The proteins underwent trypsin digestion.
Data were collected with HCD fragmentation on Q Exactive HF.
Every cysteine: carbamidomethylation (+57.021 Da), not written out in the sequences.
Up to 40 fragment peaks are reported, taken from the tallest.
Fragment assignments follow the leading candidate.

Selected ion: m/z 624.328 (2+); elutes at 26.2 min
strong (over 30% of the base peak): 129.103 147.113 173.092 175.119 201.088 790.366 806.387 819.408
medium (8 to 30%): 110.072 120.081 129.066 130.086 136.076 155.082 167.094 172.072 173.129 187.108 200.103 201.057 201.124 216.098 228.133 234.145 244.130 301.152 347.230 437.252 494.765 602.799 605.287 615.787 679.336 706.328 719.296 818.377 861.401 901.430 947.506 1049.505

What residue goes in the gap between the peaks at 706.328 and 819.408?
The residue matching the gap of 113.080 is leucine or isoleucine (L/I), residue mass 113.084.

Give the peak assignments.
147.113 (y1 +K), 234.145 (y2 +S), 347.230 (y3 +L), 706.328 (y6 +DED), 819.408 (y7 +L), 947.506 (y8 +K), 129.066 (b2 +GA), 200.103 (b3 +A), 301.152 (b4 +T), 901.430 (b9), 129.103 (y1-H2O), 130.086 (y1-NH3), 244.130 (int AAT)

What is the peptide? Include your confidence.
GAATKLDEDLSK, confident

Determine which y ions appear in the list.
y1, y2, y3, y6, y7 and y8.